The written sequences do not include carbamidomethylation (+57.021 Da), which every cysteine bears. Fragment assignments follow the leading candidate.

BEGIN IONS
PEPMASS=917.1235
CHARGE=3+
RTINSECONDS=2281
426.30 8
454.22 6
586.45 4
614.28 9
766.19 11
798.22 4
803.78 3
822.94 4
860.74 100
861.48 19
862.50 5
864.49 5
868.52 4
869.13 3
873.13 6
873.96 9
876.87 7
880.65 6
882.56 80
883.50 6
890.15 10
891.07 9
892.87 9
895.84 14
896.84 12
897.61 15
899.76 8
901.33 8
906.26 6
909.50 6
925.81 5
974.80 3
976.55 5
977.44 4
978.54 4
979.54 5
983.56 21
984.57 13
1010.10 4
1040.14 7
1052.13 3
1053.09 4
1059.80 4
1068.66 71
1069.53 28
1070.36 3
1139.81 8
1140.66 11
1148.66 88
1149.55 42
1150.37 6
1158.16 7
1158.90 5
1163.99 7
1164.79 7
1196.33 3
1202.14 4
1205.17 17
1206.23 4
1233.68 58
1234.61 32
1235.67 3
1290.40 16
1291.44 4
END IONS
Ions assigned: {"y15^2+": 861.48, "y17^2+": 983.56, "y18^2+": 1040.14, "y19^2+": 1068.66, "y20^2+": 1148.66, "y20^3+": 766.19, "y21^2+": 1205.17, "y22^2+": 1233.68, "y23^2+": 1290.40, "y23^3+": 860.74, "b5": 454.22, "b6": 614.28, "a5": 426.30}
Match: GILGLCGIEDVSVLYAQGMEERPDK
Assignment confidence: fairly high, 90%
Close rivals: none found
Modified residues: only the fixed ones | Mass error: +0.9 ppm | Matched intensity: 48% | Protein: FMN dependent NADH:quinone oxidoreductase (azoR, A0AAC9QUK1) | Protein positions: 158-182 | Stretches of unproven order: G1-I2, E9-D10, V11-K25

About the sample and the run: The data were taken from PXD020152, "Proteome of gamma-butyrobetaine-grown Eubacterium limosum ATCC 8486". The biological source of the sample is Eubacterium limosum. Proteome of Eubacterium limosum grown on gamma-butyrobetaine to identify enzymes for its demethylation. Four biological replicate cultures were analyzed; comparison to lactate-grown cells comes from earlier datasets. Conditions of this sample: strain: ATCC 8486; genome: CP019962.1; material: cells; treatment: gamma-butyrobetaine as growth substrate; dose: 50 mM; medium: defined anaerobic low salt medium. Protease used: trypsin. Instrument for these spectra: Orbitrap Fusion. MS2 resolution: low (0.5 m/z tolerance).